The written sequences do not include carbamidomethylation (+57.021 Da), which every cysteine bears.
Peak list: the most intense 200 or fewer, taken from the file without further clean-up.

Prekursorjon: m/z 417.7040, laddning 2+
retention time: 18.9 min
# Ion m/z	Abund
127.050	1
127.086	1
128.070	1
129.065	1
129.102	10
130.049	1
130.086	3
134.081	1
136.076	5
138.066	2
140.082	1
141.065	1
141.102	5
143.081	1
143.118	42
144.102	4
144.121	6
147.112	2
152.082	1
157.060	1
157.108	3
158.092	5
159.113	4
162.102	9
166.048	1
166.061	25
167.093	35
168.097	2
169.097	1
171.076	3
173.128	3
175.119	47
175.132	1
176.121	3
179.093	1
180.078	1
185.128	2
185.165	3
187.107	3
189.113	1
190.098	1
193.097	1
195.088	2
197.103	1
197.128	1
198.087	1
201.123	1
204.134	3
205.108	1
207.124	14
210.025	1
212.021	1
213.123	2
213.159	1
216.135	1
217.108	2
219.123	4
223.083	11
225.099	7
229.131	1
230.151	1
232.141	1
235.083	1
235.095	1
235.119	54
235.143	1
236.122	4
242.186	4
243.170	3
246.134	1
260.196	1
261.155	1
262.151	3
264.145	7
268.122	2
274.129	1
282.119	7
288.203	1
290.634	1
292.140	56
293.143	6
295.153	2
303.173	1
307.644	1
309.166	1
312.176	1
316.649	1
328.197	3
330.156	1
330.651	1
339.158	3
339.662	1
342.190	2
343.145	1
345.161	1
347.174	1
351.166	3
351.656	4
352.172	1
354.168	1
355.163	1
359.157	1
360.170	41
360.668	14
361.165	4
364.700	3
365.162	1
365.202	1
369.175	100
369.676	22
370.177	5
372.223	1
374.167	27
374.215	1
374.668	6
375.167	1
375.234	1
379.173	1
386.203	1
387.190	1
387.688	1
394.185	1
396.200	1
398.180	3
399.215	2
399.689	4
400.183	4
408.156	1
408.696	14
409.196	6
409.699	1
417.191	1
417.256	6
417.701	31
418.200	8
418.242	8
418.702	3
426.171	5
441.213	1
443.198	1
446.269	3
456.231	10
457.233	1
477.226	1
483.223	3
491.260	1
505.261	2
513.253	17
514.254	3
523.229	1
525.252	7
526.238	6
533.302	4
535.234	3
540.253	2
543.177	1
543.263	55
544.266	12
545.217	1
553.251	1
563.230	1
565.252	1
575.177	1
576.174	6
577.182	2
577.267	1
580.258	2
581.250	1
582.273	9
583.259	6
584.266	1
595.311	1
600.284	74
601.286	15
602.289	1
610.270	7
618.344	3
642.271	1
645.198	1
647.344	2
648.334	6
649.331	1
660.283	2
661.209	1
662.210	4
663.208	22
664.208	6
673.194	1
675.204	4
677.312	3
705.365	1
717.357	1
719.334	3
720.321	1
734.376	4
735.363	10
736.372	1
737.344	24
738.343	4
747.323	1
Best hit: unassigned

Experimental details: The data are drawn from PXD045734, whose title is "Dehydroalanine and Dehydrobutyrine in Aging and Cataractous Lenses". The sample was taken from Homo sapiens. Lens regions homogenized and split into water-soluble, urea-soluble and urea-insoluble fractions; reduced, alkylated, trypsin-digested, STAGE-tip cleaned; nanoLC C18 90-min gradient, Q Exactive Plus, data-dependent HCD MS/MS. The sample was digested using trypsin. Note that fragmentation was by HCD.